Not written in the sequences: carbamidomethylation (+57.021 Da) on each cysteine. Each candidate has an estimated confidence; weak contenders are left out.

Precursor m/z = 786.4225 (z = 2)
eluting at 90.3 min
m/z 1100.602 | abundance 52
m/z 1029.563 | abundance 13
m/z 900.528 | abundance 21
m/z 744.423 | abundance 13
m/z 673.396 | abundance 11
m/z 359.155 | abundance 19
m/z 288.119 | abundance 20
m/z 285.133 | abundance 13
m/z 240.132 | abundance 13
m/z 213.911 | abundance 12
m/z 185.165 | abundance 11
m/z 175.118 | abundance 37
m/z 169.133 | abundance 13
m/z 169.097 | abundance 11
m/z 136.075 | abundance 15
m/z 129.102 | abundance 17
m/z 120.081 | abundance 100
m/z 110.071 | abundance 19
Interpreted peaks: 175.118 y1, 673.396 y7, 900.528 y10, 1029.563 y11, 1100.602 y12, 288.119 b3, 359.155 b4
Sequence: TADAIAEGVAIATAAAR [very strong]
Mods: none
Monoisotopic mass: 1570.8315 Da
Error: -0.7 ppm
Bonds covered: 7 of 16
Neutral mass: 1570.830 Da

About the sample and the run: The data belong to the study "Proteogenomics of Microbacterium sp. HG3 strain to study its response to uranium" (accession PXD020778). Sample origin: Microbacterium sp. Experimental condition: strain: HG3. Protease for the digest: trypsin. Which instrument? Q Exactive HF.